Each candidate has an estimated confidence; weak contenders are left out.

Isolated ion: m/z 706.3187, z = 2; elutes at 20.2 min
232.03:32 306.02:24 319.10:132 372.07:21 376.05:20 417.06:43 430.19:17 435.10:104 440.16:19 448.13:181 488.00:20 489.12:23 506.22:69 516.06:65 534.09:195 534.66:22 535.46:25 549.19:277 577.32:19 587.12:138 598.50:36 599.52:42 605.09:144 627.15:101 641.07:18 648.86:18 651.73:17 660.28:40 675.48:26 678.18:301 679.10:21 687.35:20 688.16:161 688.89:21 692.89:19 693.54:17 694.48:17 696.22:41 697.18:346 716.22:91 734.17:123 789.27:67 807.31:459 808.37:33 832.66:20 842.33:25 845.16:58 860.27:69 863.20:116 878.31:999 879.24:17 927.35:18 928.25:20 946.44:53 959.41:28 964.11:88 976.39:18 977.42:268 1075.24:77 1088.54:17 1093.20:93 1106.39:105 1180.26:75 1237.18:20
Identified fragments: 232.03 is y2 +GR, 319.10 is y3 +S, 448.13 is y4 +E, 549.19 is y5 +T, 678.18 is y6 +E, 807.31 is y7 +E, 878.31 is y8 +A, 977.42 is y9 +V, 489.12 is y9^2, 1106.39 is y10 +E, 627.15 is y11^2 +F, 306.02 is b3 +TGF, 435.10 is b4 +E, 534.09 is b5 +V, 605.09 is b6 +A, 734.17 is b7 +E, 863.20 is b8 +E, 964.11 is b9 +T, 1093.20 is b10 +E, 1180.26 is b11 +S, 660.28 is y6-H2O, 789.27 is y7-H2O, 860.27 is y8-H2O, 959.41 is y9-H2O, 417.06 is b4-H2O, 516.06 is b5-H2O, 587.12 is b6-H2O, 716.22 is b7-H2O, 845.16 is b8-H2O, 946.44 is b9-H2O, 1075.24 is b10-H2O, 506.22 is a5, 697.18 is p-H2O^2, 679.10 is y6 iso1, 808.37 is y7 iso1, 879.24 is y8 iso1
Rank 1: TGFEVAEETESGR, 0.99
PTMs: none
Elemental formula: C58H90N16O25
Calculated monoisotopic mass: 1410.6263 Da
Explained intensity: 87%
Backbone bonds with an ion: 10 of 12
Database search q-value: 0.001
Protein's organism: Halobacterium salinarum
Neutral mass: 1410.623 Da
Residues the ladder does not order: T1-G2, G12-R13

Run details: The study's record names Halobacterium salinarum and Homo sapiens. The sample: strain: NRC-1; material: gas vesicle-depleted cell lysate; medium: complex Halobacterium medium with trace metals (CM+). The digest was prepared with trypsin. Fragmentation: CID; instrument: LTQ Orbitrap. Low-resolution MS/MS; allow 0.5 m/z on fragment masses.